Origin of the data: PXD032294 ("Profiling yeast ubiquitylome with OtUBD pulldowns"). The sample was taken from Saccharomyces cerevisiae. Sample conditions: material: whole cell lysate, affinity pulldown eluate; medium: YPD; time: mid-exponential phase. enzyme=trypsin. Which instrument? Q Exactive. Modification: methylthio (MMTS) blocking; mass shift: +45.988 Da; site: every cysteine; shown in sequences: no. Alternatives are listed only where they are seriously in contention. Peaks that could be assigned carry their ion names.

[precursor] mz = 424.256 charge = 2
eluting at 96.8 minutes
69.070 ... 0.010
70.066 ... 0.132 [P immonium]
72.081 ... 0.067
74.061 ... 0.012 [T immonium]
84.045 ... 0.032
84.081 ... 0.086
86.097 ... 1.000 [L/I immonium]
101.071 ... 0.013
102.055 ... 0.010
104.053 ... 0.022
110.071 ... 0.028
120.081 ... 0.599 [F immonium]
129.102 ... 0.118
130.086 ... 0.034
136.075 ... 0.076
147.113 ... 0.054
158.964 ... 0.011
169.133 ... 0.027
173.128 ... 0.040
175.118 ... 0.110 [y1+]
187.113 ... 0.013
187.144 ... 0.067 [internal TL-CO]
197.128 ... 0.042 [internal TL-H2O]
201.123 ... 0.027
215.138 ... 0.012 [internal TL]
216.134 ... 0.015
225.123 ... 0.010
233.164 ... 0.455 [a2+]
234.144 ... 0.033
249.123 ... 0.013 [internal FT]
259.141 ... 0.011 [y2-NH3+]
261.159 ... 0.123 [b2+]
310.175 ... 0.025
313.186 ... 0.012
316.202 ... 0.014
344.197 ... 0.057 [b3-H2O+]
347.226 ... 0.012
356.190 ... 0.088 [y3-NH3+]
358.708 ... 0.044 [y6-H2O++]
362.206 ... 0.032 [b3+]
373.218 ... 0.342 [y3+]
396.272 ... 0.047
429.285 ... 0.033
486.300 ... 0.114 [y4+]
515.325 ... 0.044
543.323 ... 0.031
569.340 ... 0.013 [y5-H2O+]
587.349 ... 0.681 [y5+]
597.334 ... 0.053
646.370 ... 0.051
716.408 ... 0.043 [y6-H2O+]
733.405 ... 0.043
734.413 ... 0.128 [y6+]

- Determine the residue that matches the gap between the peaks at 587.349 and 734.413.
  Peak-to-peak difference 147.064; matches phenylalanine (F), residue mass 147.068.

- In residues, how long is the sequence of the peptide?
  It contains 7 residues.

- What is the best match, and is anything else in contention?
  LFTLPTR
Posterior probability: 0.99
Not ruled out: n/a

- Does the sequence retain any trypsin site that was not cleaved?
  None present.

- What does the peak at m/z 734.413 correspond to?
  The peak at m/z 734.413 is the ion y6+, which here means the last 6 residues (FTLPTR), charge 1+.

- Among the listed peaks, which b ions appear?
  b2 and b3.